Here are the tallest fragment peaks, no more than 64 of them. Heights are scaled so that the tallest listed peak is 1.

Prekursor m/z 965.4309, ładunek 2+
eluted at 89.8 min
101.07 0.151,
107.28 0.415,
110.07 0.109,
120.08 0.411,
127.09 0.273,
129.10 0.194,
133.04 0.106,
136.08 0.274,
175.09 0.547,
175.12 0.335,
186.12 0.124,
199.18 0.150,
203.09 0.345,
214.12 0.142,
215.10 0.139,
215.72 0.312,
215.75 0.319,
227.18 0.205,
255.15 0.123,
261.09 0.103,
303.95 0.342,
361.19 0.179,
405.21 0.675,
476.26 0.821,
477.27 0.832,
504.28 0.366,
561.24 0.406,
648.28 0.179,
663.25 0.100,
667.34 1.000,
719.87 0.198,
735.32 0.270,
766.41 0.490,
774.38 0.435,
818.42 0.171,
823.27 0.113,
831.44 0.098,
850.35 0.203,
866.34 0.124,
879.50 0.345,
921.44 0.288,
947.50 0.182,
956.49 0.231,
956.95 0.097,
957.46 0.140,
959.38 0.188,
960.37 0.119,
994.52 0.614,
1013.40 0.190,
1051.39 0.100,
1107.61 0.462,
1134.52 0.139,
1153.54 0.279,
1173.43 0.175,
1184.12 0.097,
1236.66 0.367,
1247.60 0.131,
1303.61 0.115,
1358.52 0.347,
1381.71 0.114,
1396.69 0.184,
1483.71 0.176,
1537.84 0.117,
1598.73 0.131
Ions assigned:
175.12	y1 +R
405.21	y3 +TE
504.28	y4 +V
667.34	y5 +Y
766.41	y6 +V
879.50	y7 +L
994.52	y8 +D
1107.61	y9 +L
1236.66	y10 +E
1396.69	y11 +C(cam)
1483.71	y12 +S
1598.73	y13 +D
203.09	b2 +AM
823.27	b7
1051.39	b9 +LD
175.09	a2
133.04	immonium C(cam)
136.08	immonium Y
Call: AMEDSC(cam)ELDLVYVTER
Certainty: 99%
Monoisotopic mass: 1928.8496 Da
Error: -1.2 ppm
Cleavages seen: 13 of 15
From protein: Tensin-1 (Tns1, E9Q0S6)
Order not shown by the fragments: A1-M2, T14-E15

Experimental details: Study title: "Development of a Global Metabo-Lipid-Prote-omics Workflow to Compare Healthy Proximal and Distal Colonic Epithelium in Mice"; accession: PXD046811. This sample is of Mus musculus origin. Recorded for this sample: genotype: wild type; health: healthy. Protein cleavage by trypsin. Precursors were fragmented using HCD; instrument: Q Exactive HF-X.